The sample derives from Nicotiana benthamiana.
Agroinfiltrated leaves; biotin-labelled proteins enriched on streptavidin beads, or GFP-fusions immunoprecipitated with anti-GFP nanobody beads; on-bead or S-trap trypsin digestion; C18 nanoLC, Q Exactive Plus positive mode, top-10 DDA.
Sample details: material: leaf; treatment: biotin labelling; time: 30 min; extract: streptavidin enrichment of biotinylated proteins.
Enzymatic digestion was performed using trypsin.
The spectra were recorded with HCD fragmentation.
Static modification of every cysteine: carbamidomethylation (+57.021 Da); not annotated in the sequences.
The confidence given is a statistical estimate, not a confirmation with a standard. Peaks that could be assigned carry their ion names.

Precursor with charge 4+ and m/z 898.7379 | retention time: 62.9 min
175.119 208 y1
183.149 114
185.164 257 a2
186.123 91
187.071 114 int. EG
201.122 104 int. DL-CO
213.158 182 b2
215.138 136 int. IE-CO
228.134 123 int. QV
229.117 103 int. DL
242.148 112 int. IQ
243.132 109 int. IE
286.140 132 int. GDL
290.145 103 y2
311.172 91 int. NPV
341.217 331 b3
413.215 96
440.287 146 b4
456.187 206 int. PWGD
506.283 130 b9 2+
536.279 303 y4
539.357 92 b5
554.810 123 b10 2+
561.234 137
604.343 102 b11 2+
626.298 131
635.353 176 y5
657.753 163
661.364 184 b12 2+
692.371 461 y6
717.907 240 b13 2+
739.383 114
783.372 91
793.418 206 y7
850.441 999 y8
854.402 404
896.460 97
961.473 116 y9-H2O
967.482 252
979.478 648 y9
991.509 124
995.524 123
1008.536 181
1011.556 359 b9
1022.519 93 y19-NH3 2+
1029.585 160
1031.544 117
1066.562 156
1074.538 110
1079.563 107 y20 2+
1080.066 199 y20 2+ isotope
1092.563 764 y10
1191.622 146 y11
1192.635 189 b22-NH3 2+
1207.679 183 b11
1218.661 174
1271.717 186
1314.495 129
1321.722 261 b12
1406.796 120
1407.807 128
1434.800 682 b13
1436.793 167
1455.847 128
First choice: VIQVVSDRNPVNLPWGDLGIDLVIEGTGVFVDR (0.99)
Modified residues: none; Calculated mass: 3590.9097 Da; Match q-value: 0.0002; Order taken from the database: V1-I2, S6-N9, P14-L22, F30-V31